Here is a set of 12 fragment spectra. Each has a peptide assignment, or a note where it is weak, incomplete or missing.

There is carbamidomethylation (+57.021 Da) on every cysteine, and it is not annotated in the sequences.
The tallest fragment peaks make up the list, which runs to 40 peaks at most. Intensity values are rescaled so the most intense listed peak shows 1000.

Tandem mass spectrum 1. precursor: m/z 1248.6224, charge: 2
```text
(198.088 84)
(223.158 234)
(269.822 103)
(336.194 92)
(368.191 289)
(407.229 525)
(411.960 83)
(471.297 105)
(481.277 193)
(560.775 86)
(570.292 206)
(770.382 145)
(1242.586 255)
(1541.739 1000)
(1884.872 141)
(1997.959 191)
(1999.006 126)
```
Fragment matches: 368.191 [b4-H2O]; 407.229 [y3]; 481.277 [b5-H2O]; 570.292 [y4]; 1242.586 [y10]; 1541.739 [y13]; 1884.872 [y16]; 1997.959 [y17]
Putative peptide: GLQSIIDEVGEIEIETAEYPYK - 90%
PTMs: none; Elemental formula: C112H174N24O40; Mass error: -0.7 ppm; Taxon: Nitrososphaera viennensis; Order taken from the database: G1-I5, D7-V9, G10-I12, E13-E18, P20-K22

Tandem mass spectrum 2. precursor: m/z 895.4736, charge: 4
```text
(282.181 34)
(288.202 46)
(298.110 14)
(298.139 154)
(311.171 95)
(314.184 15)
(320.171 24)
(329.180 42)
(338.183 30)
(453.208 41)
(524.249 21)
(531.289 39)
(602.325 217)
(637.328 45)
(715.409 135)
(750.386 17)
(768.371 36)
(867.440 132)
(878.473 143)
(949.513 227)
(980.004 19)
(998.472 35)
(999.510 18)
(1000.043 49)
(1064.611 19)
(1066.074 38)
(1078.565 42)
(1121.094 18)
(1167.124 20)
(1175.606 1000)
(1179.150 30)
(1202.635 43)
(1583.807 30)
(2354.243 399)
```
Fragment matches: 282.181 [internal PAI]; 288.202 [y2]; 298.139 [internal APE]; 320.171 [b3-H2O]; 338.183 [b3]; 453.208 [b4]; 524.249 [b5]; 531.289 [y4]; 602.325 [y5]; 637.328 [b6]; 715.409 [y6]; 768.371 [b7]; 867.440 [b8]; 878.473 [y7]; 949.513 [y8]; 998.472 [b9]; 1078.565 [y9]; 1167.124 [b23(2+)]; 1175.606 [y10]; 1202.635 [b24(2+)]
Putative peptide: SLHDALMVMKDVLEKPAIVAGGGAPEAYIANELR - 90%
PTMs: none; Elemental formula: C158H260N42O48S2; Mass error: +0.5 ppm; Taxon: Nitrososphaera viennensis; Order taken from the database: S1-H3, K10-G23, N31-E32, L33-R34

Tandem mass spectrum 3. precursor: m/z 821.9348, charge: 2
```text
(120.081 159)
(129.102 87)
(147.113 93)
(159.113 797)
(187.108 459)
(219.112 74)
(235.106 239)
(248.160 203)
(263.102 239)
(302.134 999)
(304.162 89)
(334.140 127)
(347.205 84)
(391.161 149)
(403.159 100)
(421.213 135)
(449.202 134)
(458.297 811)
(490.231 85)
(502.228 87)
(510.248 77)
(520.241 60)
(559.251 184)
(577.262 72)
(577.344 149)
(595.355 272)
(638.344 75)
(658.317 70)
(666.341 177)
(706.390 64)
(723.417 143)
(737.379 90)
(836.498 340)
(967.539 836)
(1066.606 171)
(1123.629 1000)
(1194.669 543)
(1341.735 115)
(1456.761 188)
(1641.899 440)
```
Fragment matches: 120.081 [immonium F]; 129.102 [y1-H2O]; 147.113 [y1]; 159.113 [a2]; 187.108 [b2]; 219.112 [internal FA]; 235.106 [internal DF-CO]; 248.160 [y2]; 263.102 [internal DF]; 302.134 [b3]; 334.140 [internal DFA]; 391.161 [internal DFAG]; 449.202 [b4]; 458.297 [y4]; 502.228 [b5-H2O]; 510.248 [internal MLQH]; 520.241 [b5]; 559.251 [b6-H2O]; 577.262 [b6]; 577.344 [y5-H2O]; 595.355 [y5]; 658.317 [b7-H2O]; 706.390 [y6-NH3]; 723.417 [y6]; 836.498 [y7]; 967.539 [y8]; 1066.606 [y9]; 1123.629 [y10]; 1194.669 [y11]; 1341.735 [y12]; 1456.761 [y13]
Putative peptide: SVDFAGVMLQHPLTK - 99%
PTMs: none; Elemental formula: C74H119N19O21S; Mass error: +0.1 ppm; Taxon: Nitrososphaera viennensis; Order taken from the database: S1-V2, P12-L13

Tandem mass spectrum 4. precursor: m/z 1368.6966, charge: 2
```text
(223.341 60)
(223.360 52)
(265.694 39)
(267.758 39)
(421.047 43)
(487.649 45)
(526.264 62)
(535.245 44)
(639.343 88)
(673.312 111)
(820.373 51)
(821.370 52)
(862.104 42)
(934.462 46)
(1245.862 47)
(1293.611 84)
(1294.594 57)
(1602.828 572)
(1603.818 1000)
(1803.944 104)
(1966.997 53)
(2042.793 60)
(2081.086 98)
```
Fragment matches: 526.264 [b6-H2O]; 639.343 [b7-H2O]; 673.312 [y6]; 820.373 [y7]; 821.370 [y7+i]; 934.462 [b9]; 1293.611 [y11]; 1602.828 [y14]; 1603.818 [y14+i]; 1803.944 [b17]
Putative peptide: LNSAASLNYSIPIVSCLLFSMHNGK - 90%
PTMs: only the fixed ones; Elemental formula: C121H194N32O36S2; Mass error: +0.4 ppm; Taxon: Nitrososphaera viennensis; Order taken from the database: L1-Y9, S10-I11, P12-V14, S15-L17, S20-K25

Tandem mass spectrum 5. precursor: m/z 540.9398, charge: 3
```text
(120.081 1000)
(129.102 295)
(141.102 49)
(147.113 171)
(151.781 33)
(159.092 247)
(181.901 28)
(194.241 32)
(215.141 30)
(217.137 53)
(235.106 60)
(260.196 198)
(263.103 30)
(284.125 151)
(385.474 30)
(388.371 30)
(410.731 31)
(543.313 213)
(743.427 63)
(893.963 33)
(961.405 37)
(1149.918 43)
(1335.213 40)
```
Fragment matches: 120.081 [immonium F]; 129.102 [y1-H2O]; 147.113 [y1]; 159.092 [immonium W]; 235.106 [a2]; 260.196 [y2]; 263.103 [b2]; 284.125 [internal PAD]; 543.313 [y5]; 743.427 [y7]
Putative peptide: FDDWWKTVPADLK - 90%
PTMs: none; Elemental formula: C78H109N17O21; Mass error: -0.5 ppm; Taxon: Nitrososphaera viennensis; Order taken from the database: F1-D2, D3-K6, T7-V8, P9-D11

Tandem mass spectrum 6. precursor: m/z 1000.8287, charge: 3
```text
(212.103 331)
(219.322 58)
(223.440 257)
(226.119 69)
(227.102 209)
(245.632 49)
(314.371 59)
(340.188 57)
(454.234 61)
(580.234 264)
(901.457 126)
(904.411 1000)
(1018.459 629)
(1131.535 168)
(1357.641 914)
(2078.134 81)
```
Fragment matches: 212.103 [internal PN]; 226.119 [internal PQ]; 227.102 [internal PE]; 340.188 [internal PEL]; 454.234 [internal NPEL]; 580.234 [y4]; 901.457 [b8]; 904.411 [y7]; 1018.459 [y8]; 1131.535 [y9]; 1357.641 [y11]
Putative peptide: FGFPNPQISVLEVTNPELNPNIMCNR - 60%

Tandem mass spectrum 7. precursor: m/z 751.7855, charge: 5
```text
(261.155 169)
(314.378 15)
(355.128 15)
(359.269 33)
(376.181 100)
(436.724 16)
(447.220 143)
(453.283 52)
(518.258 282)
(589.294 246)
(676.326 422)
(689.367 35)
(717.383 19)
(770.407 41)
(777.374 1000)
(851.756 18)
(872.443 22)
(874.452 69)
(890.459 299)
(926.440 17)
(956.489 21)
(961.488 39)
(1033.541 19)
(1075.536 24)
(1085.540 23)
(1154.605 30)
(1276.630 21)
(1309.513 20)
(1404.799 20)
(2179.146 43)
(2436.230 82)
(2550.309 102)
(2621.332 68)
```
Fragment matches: 261.155 [y3]; 376.181 [y4]; 436.724 [y10-H2O(2+)]; 447.220 [y5]; 453.283 [internal PINK]; 518.258 [y6]; 589.294 [y7]; 676.326 [y8]; 770.407 [b20(3+)]; 777.374 [y9]; 872.443 [y10-H2O]; 890.459 [y10]; 961.488 [y11]; 1075.536 [y12]
Putative peptide: MIPINKPQLGEEEKREVMSVIEENALTSAAADGGK - 90%
PTMs: none; Elemental formula: C159H268N44O56S2; Mass error: -0.2 ppm; Taxon: Nitrososphaera viennensis; Order taken from the database: M1-V20, I21-E23, G33-K35

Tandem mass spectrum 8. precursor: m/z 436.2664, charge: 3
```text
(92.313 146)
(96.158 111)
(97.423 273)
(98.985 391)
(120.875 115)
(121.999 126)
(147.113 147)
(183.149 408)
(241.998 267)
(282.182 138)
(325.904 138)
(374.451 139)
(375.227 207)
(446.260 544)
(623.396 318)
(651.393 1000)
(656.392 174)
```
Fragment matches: 147.113 [y1]; 282.182 [internal API]; 375.227 [y3]; 446.260 [y4]; 623.396 [a7]; 651.393 [b7]; 656.392 [y6]
Putative peptide: AGVRVPAPIAVEK - 90%
PTMs: none; Elemental formula: C59H103N17O16; Mass error: +0.4 ppm; Taxon: Nitrososphaera viennensis; Order taken from the database: A1-A7, P8-I9, V11-E12

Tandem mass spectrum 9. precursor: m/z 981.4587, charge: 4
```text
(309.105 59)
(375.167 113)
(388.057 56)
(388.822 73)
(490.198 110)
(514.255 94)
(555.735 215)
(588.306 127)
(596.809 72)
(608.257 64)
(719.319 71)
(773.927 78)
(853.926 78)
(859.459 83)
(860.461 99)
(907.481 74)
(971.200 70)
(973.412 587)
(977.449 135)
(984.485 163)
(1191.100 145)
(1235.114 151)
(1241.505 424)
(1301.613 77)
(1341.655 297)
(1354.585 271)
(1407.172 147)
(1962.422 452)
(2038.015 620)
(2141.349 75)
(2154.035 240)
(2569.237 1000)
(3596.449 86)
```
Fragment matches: 375.167 [b3]; 490.198 [b4]; 555.735 [b10(2+)]; 588.306 [y9-NH3(2+)]; 596.809 [y9(2+)]; 719.319 [b13-H2O(2+)]; 853.926 [y14(2+)]; 907.481 [y7]; 973.412 [b9]; 1191.100 [y20(2+)]; 1241.505 [b11]; 1341.655 [y23(2+)]; 1354.585 [b12]; 1407.172 [y24(2+)]; 2038.015 [y17]; 2569.237 [y22]
Putative peptide: KDMDSGTTHHMITSDLDFAIGNDIDREKTVMSWR - 90%
PTMs: none; Elemental formula: C165H260N48O57S3; Mass error: -0.7 ppm; Taxon: Nitrososphaera viennensis; Order taken from the database: K1-M3, S5-H9, T13-S14, D15-D17, F18-I20, G21-D25, R26-E27, K28-R34

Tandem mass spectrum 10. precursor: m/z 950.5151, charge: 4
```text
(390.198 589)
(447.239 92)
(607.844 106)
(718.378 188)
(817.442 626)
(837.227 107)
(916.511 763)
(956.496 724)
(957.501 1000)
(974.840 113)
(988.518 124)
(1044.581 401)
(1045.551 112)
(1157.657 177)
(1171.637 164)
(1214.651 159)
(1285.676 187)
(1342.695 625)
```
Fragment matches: 390.198 [y3]; 718.378 [y6]; 817.442 [y7]; 916.511 [y8]; 1044.581 [y9]; 1157.657 [y10]; 1171.637 [y23-H2O(2+)]; 1214.651 [b13]; 1285.676 [b14]; 1342.695 [b15]
Putative peptide: KSISALVSGGEANAGPPLGPALGPMGVNVLQVVNTINEK - 60%

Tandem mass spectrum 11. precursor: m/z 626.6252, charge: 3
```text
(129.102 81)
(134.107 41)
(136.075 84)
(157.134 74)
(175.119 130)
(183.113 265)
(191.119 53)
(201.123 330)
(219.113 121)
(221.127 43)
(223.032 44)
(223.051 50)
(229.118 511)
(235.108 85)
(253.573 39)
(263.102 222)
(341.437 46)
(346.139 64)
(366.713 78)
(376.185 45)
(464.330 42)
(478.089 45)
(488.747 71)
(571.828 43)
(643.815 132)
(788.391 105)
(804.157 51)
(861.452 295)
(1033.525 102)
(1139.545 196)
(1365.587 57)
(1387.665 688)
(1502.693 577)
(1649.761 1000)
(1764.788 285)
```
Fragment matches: 136.075 [immonium Y]; 175.119 [y1]; 201.123 [a2]; 229.118 [b2]; 235.108 [internal DF-CO]; 263.102 [internal DF]; 366.713 [y7(2+)]; 376.185 [b3]; 488.747 [y9(2+)]; 643.815 [y11(2+)]; 861.452 [y8]; 1139.545 [y10]; 1387.665 [y12]; 1502.693 [y13]; 1649.761 [y14]; 1764.788 [y15]
Putative peptide: LDFDTFYDESGSIGRR - 99%
PTMs: none; Elemental formula: C82H120N22O29; Mass error: -2.9 ppm; Taxon: Nitrososphaera viennensis; Order taken from the database: S10-R15

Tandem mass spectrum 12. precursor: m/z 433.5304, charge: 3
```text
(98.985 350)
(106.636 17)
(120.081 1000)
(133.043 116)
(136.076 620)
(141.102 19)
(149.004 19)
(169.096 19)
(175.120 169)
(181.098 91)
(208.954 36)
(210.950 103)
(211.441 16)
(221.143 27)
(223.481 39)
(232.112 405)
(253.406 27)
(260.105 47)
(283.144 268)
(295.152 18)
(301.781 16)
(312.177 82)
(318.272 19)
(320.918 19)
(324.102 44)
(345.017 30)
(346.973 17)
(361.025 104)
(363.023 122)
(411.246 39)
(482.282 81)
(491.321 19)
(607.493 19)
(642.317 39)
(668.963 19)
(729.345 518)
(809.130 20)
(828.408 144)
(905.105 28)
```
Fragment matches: 120.081 [immonium F]; 133.043 [immonium C(cam)]; 136.076 [immonium Y]; 175.120 [y1]; 232.112 [internal CV-CO]; 260.105 [internal CV]; 283.144 [a2]; 295.152 [y2-NH3]; 312.177 [y2]; 324.102 [internal YC]; 411.246 [y3]; 482.282 [y4]; 642.317 [y5]; 729.345 [y6]; 828.408 [y7]
Putative peptide: FYCVSCAVHR - 99%
PTMs: only the fixed ones; Elemental formula: C56H83N17O15S2; Mass error: -0.2 ppm; Taxon: Nitrososphaera viennensis; Order taken from the database: F1-C3

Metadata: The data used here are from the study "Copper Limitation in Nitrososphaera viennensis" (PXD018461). Sample source (organism): Nitrososphaera viennensis EN76. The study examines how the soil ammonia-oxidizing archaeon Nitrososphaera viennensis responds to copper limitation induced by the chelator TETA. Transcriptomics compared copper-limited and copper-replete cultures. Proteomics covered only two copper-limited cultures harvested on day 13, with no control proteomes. The protein sample was treated with trypsin for digestion. These spectra were measured on Q Exactive Plus. Charge deconvolution was applied to those fragments whose charge was readable.